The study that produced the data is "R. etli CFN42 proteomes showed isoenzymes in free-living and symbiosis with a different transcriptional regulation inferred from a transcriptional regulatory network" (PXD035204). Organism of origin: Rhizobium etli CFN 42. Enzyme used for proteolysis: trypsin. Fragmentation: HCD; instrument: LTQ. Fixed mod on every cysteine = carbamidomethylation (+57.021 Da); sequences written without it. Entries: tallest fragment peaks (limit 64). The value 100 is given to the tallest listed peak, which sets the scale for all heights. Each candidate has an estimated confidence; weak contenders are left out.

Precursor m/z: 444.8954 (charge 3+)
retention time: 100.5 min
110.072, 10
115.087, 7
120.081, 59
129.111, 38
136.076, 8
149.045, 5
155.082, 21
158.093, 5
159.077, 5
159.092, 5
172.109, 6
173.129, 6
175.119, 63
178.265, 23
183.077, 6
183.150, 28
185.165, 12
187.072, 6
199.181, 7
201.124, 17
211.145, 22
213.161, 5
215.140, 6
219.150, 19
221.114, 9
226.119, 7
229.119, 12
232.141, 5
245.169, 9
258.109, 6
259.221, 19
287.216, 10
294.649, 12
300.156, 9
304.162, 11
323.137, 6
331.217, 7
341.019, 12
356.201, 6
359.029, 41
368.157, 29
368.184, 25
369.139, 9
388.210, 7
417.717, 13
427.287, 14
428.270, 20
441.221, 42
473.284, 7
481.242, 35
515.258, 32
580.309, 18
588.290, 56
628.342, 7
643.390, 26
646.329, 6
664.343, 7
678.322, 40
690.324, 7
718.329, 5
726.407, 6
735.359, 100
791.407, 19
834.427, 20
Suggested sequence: QAADLVFFHER (99%)
Molecular formula: C61H89N17O17; Precursor mass error: +1.6 ppm; Intensity explained: 57%; Order taken from the database: Q1-L5
What each peak is: 110.072 immonium H, 120.081 immonium F, 158.093 y1-NH3, 159.077 internal AD-CO, 172.109 a2, 175.119 y1, 183.077 b2-NH3, 185.165 internal LV-CO, 187.072 internal AD, 201.124 internal DL-CO, 213.161 internal LV, 221.114 y3^2, 229.119 internal DL, 258.109 internal AAD, 294.649 y4^2, 300.156 internal ADL, 304.162 y2, 368.157 b4-H2O, 368.184 y5^2, 369.139 b4-NH3, 417.717 y6^2, 441.221 y3, 481.242 b5-H2O, 515.258 b9^2, 580.309 b6-H2O, 588.290 y4, 718.329 y5-NH3, 735.359 y5, 834.427 y6